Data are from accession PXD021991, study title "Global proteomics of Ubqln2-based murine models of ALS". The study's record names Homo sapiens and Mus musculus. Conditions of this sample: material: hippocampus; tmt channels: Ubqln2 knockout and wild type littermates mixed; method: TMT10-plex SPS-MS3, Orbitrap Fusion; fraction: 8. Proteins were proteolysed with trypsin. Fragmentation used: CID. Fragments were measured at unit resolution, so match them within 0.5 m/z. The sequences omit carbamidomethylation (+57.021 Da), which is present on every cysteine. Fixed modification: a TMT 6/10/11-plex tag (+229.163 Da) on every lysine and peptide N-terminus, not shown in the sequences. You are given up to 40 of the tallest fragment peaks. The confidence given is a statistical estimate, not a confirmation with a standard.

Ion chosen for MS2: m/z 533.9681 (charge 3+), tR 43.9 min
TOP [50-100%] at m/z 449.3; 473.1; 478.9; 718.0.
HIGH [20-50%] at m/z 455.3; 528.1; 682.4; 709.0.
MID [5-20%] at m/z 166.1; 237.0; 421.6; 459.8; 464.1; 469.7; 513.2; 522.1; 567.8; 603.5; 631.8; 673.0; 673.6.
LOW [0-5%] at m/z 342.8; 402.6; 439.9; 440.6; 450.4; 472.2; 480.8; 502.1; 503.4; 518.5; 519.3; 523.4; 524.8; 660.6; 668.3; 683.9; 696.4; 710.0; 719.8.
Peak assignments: 718.0 = b10++, 682.4 = b9++ or y7, 455.3 = b9+++, 528.1 = prec-H2O+++, 709.0 = b10-H2O++, 673.6 = b9-H2O++, 631.8 = b8++, 567.8 = b6++, 603.5 = b7++, 166.1 = y1, 459.8 = b4++, 237.0 = y2, 342.8 = b2++, 503.4 = b5++
Top hit: PKPHSEAGTAF
Est. probability: 99%
Runners-up: -
Backbone bonds with an ion: 8 of 10 | Neutral mass: 1598.882 Da | Specificity: one end was not made by the enzyme